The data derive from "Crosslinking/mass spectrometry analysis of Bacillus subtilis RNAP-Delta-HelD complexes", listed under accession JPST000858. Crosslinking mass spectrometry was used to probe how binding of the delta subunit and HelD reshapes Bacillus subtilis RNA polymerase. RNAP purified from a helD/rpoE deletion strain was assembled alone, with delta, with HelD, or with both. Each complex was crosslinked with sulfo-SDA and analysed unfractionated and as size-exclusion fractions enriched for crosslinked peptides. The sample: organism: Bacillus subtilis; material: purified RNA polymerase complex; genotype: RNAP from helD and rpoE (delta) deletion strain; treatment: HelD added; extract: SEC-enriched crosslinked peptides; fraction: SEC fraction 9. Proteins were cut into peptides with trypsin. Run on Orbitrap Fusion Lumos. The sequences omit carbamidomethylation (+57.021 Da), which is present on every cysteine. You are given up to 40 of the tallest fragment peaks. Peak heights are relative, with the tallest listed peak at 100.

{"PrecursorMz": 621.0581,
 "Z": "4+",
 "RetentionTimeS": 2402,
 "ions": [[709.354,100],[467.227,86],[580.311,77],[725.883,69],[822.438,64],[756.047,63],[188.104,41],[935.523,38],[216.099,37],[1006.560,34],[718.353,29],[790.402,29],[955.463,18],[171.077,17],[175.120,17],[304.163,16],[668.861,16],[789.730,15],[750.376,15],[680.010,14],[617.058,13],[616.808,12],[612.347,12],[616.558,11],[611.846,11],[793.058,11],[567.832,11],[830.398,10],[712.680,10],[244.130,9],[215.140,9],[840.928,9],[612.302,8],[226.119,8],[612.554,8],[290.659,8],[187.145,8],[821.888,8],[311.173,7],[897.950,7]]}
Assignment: NTLDKDNTENSDKALLEIYER (0.99)
Molecular formula: C104H169N29O41 | Mass error: +0.1 ppm | Residues the ladder does not order: S11-D12
Annotated peaks: 175.120 is y1, 187.145 is internal-TL-CO, 188.104 is a2, 215.140 is internal-TL, 216.099 is b2, 244.130 is internal-DK, 290.659 is y4^2+, 304.163 is y2, 311.173 is b3-H2O, 467.227 is y3, 567.832 is y9^2+, 580.311 is y4, 616.558 is precursor-H2O^4+, 616.808 is precursor-NH3^4+, 617.058 is precursor-NH3^4+ isotope, 668.861 is y11^2+, 680.010 is y17^3+, 709.354 is y5, 718.353 is y18^3+, 725.883 is y12^2+, 756.047 is y19^3+, 789.730 is y20^3+, 790.402 is y13^2+, 821.888 is b15-NH3^2+, 822.438 is y6, 830.398 is b15^2+, 840.928 is y14^2+, 897.950 is y15^2+, 935.523 is y7, 955.463 is y16^2+, 1006.560 is y8